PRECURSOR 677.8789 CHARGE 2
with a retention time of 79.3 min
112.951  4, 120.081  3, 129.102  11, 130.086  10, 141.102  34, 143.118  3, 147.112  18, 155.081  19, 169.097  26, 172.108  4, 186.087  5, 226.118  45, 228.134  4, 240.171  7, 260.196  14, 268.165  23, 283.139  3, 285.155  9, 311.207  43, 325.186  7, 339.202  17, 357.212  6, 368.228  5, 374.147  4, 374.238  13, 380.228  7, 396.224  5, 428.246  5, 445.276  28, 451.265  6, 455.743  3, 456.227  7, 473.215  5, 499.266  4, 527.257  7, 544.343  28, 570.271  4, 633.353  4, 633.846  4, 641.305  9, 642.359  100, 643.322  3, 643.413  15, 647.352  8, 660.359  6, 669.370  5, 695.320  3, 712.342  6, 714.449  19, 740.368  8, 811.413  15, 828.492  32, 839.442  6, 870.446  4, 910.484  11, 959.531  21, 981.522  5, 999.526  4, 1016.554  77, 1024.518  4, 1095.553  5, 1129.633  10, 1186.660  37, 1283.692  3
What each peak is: y1-H2O = 129.102, y1-NH3 = 130.086, a2 = 141.102, y1 = 147.112, internal PG = 155.081, b2 = 169.097, internal NA = 186.087, b3 = 226.118, internal NL = 228.134, y2 = 260.196, internal PGL = 268.165, internal NAV = 285.155, a4 = 311.207, internal PGLG = 325.186, b4 = 339.202, y3-NH3 = 357.212, a5 = 368.228, internal GMNA = 374.147, y3 = 374.238, b5 = 396.224, y4-NH3 = 428.246, y4 = 445.276, internal PGLGM = 456.227, a6 = 499.266, b6 = 527.257, y5 = 544.343, internal PGLGMN = 570.271, y13-NH3^2 = 633.846, b7 = 641.305, y13^2 = 642.359, y6 = 643.413, precursor-NH3^2 = 669.370, b8-NH3 = 695.320, b8 = 712.342, y7 = 714.449, b9 = 811.413, y8 = 828.492, b10 = 910.484, y9 = 959.531, b11 = 981.522, y10-NH3 = 999.526, y10 = 1016.554, b12 = 1095.553, y11 = 1129.633, y12 = 1186.660
First choice: APGLGMNAVVANLK (almost certain)
Calculated mass: 1353.7439 Da; Precursor error: -0.4 ppm; Matched intensity: 89%; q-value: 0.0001; Source protein: Glycine cleavage system P protein (AXG93_1062s1130, A0A176W5Y8); Residues: 261-274; Taxon: Marchantia polymorpha; Precursor neutral mass: 1353.743 Da; Residues whose order the peaks leave open: none

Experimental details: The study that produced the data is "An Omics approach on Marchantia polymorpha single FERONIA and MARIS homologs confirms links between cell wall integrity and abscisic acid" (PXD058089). The biological material was derived from Marchantia polymorpha. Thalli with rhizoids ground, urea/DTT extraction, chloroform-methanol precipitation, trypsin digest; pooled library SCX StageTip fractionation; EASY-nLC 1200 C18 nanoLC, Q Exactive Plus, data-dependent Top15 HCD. Experimental condition: run type: fraction series; material: thallus with rhizoids; pooled conditions: Tak-1, Tak-2, Mpfer-1, Mpmri-1; extract: strong cation exchange fractionation; fraction: SCX fraction 6. The protease here was trypsin. Instrument and fragmentation method: Q Exactive Plus, HCD.